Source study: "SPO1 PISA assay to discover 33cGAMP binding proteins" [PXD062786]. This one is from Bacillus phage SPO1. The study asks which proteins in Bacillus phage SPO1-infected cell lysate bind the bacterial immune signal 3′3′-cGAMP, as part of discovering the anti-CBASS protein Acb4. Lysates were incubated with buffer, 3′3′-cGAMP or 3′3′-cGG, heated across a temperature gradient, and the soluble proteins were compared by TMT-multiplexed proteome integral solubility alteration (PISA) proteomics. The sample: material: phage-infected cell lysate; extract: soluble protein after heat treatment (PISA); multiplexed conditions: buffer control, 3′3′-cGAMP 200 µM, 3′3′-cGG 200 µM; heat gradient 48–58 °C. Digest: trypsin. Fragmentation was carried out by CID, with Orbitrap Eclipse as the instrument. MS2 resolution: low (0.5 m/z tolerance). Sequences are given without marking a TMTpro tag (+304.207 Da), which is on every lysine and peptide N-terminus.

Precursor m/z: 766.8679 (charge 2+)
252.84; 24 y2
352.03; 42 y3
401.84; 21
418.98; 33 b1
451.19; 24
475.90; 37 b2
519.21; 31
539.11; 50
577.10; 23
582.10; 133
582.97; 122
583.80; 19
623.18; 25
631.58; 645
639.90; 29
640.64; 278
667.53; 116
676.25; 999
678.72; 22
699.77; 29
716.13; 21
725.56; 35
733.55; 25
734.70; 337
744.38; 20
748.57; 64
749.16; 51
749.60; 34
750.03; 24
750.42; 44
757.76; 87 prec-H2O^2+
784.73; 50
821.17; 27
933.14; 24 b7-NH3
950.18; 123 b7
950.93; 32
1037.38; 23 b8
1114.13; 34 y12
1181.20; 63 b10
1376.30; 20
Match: NGGNM[Oxidation]GVSGSVAY [75%]